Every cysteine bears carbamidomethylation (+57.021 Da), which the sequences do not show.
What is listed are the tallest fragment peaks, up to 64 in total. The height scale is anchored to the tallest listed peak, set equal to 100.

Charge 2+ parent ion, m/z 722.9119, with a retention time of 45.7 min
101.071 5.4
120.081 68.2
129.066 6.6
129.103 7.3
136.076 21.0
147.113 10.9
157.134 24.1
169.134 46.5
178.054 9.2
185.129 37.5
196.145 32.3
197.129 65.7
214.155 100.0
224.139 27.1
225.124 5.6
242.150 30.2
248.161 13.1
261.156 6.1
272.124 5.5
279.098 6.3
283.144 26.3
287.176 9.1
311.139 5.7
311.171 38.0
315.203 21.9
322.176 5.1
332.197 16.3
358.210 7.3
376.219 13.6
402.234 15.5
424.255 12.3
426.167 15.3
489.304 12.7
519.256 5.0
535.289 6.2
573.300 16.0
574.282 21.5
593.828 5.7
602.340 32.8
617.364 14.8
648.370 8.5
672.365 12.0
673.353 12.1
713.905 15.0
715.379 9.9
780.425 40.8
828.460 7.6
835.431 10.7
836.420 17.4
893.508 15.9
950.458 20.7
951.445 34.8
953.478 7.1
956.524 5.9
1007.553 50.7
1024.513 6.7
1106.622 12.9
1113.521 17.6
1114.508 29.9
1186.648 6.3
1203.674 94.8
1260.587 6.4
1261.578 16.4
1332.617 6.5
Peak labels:
147.113  y1
248.161  y2
376.219  y3
489.304  y4
617.364  y5
780.425  y6
893.508  y7
1007.553  y8
1106.622  y9
1203.674  y10
602.340  y10(2+)
242.150  b2
828.460  b7
956.524  b8
129.103  y1-H2O
358.210  y3-H2O
1186.648  y10-NH3
593.828  y10-NH3(2+)
224.139  b2-H2O
225.124  b2-NH3
322.176  b3-NH3
535.289  b5-NH3
648.370  b6-NH3
101.071  a1
214.155  a2
713.905  parent-H2O(2+)
169.134  internal-PV-CO
197.129  internal-PV
311.171  internal-PVN
424.255  internal-LPVN
519.256  internal-NLYQ
715.379  internal-PVNLYQ
136.076  imm. Y
Candidate peptides:
- QLPVNLYQIQTK	near certain, 99%
PTMs: none | Molecular formula: C66H109N17O19 | Theoretical neutral mass: 1443.8086 Da | Matched intensity: 58% | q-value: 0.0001 | Protein: Proline--tRNA ligase (proS, P73942) | Residues: 130-141 | Protein's organism: Synechocystis sp.

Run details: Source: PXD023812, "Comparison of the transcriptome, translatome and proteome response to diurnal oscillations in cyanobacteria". In terms of species, the sample is from Synechocystis sp. PCC 6803 substr. GT-I. Proteins were subjected to digestion with trypsin. Setup: Q Exactive HF, HCD.